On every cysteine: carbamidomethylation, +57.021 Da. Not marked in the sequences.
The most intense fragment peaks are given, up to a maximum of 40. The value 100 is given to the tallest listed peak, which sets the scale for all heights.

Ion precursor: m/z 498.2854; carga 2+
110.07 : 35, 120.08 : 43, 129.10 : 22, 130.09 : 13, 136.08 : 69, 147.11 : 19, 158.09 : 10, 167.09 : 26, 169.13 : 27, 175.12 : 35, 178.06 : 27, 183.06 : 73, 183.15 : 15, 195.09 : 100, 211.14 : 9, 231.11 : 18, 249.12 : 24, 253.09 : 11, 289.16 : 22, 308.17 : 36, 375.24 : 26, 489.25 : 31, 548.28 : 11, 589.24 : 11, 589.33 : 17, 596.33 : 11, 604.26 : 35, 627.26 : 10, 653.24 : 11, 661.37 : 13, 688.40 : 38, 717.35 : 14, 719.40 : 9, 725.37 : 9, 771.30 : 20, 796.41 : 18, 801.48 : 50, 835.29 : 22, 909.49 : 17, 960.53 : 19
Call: GHLVVDLSR [secure]
Share of listed intensity explained: 36%; Measured neutral mass: 994.556 Da
Annotated peaks: Imm-H 110.07, y1-NH3+ 158.09, a2+ 167.09, y1+ 175.12, b2+ 195.09, b3+ 308.17, y3+ 375.24, y5+ 589.33, y6+ 688.40, y7+ 801.48

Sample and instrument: The study covers Spodoptera frugiperda and Trichoplusia ni. Sample details: strain: Sf21; material: cells; extract: tryptic peptides, high pH reversed-phase prefractionated; method: MaxQuant Andromeda peak list, HCD FTMS. Proteins were digested with trypsin. These are deconvoluted peaks, so an ion of higher charge, the precursor included, can appear at its 1+ m/z.